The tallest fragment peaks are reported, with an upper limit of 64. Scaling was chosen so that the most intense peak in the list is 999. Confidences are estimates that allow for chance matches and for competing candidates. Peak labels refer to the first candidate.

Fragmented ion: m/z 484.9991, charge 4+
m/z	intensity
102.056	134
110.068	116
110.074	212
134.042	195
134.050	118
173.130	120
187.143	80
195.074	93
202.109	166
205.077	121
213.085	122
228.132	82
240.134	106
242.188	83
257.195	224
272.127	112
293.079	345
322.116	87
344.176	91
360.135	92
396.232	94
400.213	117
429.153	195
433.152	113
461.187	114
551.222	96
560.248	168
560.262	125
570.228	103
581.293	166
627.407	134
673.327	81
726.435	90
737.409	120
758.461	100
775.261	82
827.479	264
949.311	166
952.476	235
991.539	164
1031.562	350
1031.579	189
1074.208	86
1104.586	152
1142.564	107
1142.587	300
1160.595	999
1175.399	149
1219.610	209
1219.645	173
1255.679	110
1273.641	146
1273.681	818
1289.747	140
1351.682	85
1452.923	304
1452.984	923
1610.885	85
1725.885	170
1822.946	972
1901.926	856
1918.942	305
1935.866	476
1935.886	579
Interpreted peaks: [(134.042, "y1 +D"), (205.077, "y2 +A"), (1031.562, "y9"), (1160.595, "y10 +E"), (1273.681, "y11 +I"), (737.409, "y13++ +SI"), (1610.885, "y14 +H"), (1725.885, "y15 +D"), (1822.946, "y16 +P"), (551.222, "b5"), (400.213, "y7-H2O++"), (1142.587, "y10-H2O"), (1255.679, "y11-H2O"), (195.074, "b2-NH3"), (272.127, "internal AEA"), (102.056, "immonium E"), (110.074, "immonium H")]
Best candidate: NPDHSIIETLRQKAEAD
How sure: 99%
Other contenders: n/a
Modified residues: none
Precursor mass error: +1.2 ppm
Explained intensity: 35%
Bonds covered: 10 of 16
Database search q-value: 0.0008
Residues whose order the peaks leave open: T9-E15

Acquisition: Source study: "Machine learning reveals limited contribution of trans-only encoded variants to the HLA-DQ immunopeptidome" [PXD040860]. In terms of species, the sample is from Homo sapiens. Sample details: run type: fraction series; strain: IHW09061; material: HLA-homozygous B lymphoblastoid cells; medium: RPMI with 15% fetal bovine serum and sodium pyruvate; extract: HLA-DQ-bound peptides (SPVL3 antibody affinity eluate); fraction: RP-HPLC fraction 21. Digestion: none; peptides measured without protease treatment. Spectra from TripleTOF 5600.